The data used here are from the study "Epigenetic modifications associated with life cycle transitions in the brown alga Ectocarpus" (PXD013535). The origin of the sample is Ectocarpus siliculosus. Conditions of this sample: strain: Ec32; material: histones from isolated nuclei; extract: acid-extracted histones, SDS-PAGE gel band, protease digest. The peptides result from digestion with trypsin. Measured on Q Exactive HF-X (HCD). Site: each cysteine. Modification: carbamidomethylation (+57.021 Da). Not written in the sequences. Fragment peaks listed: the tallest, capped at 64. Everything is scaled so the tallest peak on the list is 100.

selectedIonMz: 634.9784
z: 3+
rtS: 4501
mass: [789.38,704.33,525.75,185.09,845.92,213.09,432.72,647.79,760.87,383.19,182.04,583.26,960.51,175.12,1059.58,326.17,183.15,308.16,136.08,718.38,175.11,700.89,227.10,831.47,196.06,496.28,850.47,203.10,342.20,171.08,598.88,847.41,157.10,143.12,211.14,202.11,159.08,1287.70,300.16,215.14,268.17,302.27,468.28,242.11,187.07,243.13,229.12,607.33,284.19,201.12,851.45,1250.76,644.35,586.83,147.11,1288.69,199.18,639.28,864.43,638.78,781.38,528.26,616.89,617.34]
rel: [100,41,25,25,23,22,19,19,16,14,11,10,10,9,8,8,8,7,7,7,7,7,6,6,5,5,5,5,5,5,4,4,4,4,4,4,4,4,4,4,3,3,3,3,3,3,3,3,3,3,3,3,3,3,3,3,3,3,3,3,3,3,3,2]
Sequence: DPLGLLEDADQERFER
Confidence: confident
Monoisotopic mass: 1901.9119 Da
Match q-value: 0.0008
Neutral mass: 1901.913 Da
Stretches of unproven order: D1-P2, A9-D10, Q11-E12, R13-R16
Peak assignments:
789.38 → y13++
704.33 → y11++
525.75 → y8++
185.09 → a2+
845.92 → y14++
213.09 → b2+
432.72 → y6++
647.79 → y10++
760.87 → y12++
383.19 → b4+
583.26 → y9++
326.17 → b3+
183.15 → int PL-CO
308.16 → b3-H2O+
496.28 → b5+
211.14 → int PL
159.08 → int DA-CO
215.14 → int LE-CO
268.17 → int PLG
468.28 → a5+
187.07 → int DA
243.13 → int LE
607.33 → y4+
639.28 → y10-H2O++ M+1
864.43 → y6+
638.78 → y10-H2O++